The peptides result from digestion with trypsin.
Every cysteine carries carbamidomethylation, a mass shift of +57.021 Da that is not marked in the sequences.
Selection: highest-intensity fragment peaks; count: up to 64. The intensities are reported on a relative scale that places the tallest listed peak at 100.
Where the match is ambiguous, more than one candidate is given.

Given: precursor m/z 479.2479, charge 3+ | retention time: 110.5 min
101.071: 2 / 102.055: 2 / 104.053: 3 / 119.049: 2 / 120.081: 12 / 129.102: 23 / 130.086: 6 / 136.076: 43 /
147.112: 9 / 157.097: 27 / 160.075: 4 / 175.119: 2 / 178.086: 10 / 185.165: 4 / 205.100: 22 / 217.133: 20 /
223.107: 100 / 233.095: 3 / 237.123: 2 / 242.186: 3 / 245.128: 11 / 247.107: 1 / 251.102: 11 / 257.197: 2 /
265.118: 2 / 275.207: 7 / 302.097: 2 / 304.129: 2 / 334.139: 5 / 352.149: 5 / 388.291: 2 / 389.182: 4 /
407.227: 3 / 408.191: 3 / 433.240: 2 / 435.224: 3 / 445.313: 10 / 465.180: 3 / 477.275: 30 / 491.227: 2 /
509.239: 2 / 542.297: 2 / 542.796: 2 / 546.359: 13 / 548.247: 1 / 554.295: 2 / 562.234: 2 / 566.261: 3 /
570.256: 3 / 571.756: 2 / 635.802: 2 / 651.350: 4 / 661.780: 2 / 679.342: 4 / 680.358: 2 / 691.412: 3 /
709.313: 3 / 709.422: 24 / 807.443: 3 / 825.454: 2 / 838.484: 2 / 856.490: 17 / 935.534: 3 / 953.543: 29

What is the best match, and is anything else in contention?
SYTMPFYTGLKK (prob. 0.99)

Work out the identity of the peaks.
imm. M = 104.053 | imm. F = 120.081 | y1-18 = 129.102 | y1-17 = 130.086 | imm. Y = 136.076 | y1 = 147.112 | int. PF-28 = 217.133 | a2 = 223.107 | b2-18 = 233.095 | int. YT-28 = 237.123 | int. LK = 242.186 | int. PF = 245.128 | int. YT-18 = 247.107 | b2 = 251.102 | y2-18 = 257.197 | int. YT = 265.118 | y2 = 275.207 | b3-18 = 334.139 | b3 = 352.149 | y3 = 388.291 | int. PFY = 408.191 | int. YTGL = 435.224 | y4 = 445.313 | b4-18 = 465.180 | y8^2 = 477.275 | int. PFYT = 509.239 | y9^2 = 542.796 | y5 = 546.359 | b5-18 = 562.234 | int. PFYTG = 566.261 | int. PFYTGL = 679.342 | y6-18 = 691.412 | y6 = 709.422 | y7-18 = 838.484 | y7 = 856.490 | y8-18 = 935.534 | y8 = 953.543

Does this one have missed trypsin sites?
missed=1; after K11.

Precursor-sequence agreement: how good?
The theoretical value, m/z 479.2479, yields a relative error of +0.1 ppm.

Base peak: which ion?
The peak at m/z 223.107 is assigned to a2, which represents the first 2 residues (SY), charge 1+, minus CO.

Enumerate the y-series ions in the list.
y1, y2, y3, y4, y5, y6, y7, y8 and y9.